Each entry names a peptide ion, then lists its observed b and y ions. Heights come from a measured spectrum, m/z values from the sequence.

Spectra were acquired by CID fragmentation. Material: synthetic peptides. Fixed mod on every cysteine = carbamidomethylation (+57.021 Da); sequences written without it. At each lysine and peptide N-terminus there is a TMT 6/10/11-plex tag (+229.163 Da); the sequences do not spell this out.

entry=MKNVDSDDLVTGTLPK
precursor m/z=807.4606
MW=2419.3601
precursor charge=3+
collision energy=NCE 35
mass & norm. int. & label \\
344.234 & 0.010 & y4(2+) \\
359.738 & 0.020 & b2(2+) \\
376.276 & 0.150 & y1 \\
466.294 & 0.020 & b4(2+) \\
473.328 & 0.840 & y2 \\
523.807 & 0.250 & b5(2+) \\
529.345 & 0.010 & y8(2+) \\
567.323 & 0.020 & b6(2+) \\
586.413 & 0.100 & y3 \\
624.837 & 0.200 & b7(2+) \\
682.350 & 0.920 & b8(2+) \\
687.460 & 0.120 & y4 \\
718.469 & 0.030 & b2 \\
738.892 & 0.760 & b9(2+) \\
744.482 & 0.310 & y5 \\
745.401 & 0.090 & y12(2+) \\
788.426 & 1.000 & b10(2+) \\
832.512 & 0.020 & b3 \\
838.950 & 0.200 & b11(2+) \\
845.529 & 0.400 & y6 \\
851.957 & 0.020 & y14(2+) \\
867.461 & 0.210 & b12(2+) \\
917.985 & 0.340 & b13(2+) \\
931.580 & 0.020 & b4 \\
944.598 & 0.110 & y7 \\
974.527 & 0.530 & b14(2+) \\
1023.053 & 0.050 & b15(2+) \\
1030.586 & 0.010 & y15(2+) \\
1046.607 & 0.040 & b5 \\
1057.682 & 0.090 & y8 \\
1133.639 & 0.040 & b6 \\
1172.709 & 0.040 & y9 \\
1248.666 & 0.010 & b7 \\
1363.693 & 0.010 & b8 \\
1374.768 & 0.030 & y11 \\
1476.777 & 0.020 & b9 \\
1575.845 & 0.030 & b10 \\

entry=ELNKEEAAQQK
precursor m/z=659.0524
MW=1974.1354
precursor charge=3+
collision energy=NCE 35
mass & norm. int. & label \\
359.213 & 0.208 & b1 \\
376.276 & 0.333 & y1 \\
452.258 & 0.333 & y6(2+) \\
472.297 & 0.333 & b2 \\
504.334 & 0.292 & y2 \\
516.780 & 0.083 & y7(2+) \\
536.824 & 0.375 & b5(2+) \\
586.340 & 0.125 & b3 \\
601.345 & 1.000 & b6(2+) \\
632.393 & 0.333 & y3 \\
636.864 & 0.833 & b7(2+) \\
672.382 & 0.333 & b8(2+) \\
695.409 & 0.083 & y8(2+) \\
703.430 & 0.292 & y4 \\
736.411 & 0.583 & b9(2+) \\
752.430 & 0.167 & y9(2+) \\
774.467 & 0.375 & y5 \\
800.441 & 0.292 & b10(2+) \\
808.972 & 0.458 & y10(2+) \\
903.510 & 0.333 & y6 \\
943.598 & 0.083 & b4 \\
1032.552 & 0.083 & y7 \\
1343.757 & 0.042 & b8 \\

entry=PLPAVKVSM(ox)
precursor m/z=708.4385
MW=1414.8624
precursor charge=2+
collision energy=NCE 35
mass & norm. int. & label \\
440.307 & 1.000 & b2 \\
532.865 & 0.400 & b6(2+) \\
582.399 & 0.600 & b7(2+) \\
625.915 & 0.600 & b8(2+) \\
976.570 & 1.000 & y7 \\

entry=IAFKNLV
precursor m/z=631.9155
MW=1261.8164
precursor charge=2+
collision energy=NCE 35
mass & norm. int. & label \\
231.170 & 0.020 & y2 \\
343.254 & 0.240 & b1 \\
345.213 & 0.010 & y3 \\
414.291 & 0.180 & b2 \\
459.812 & 0.190 & b4(2+) \\
460.792 & 0.010 & y6(2+) \\
516.834 & 0.710 & b5(2+) \\
561.360 & 0.120 & b3 \\
573.376 & 1.000 & b6(2+) \\
702.471 & 0.130 & y4 \\
849.540 & 0.250 & y5 \\
918.618 & 0.040 & b4 \\
920.577 & 0.730 & y6 \\
1032.661 & 0.080 & b5 \\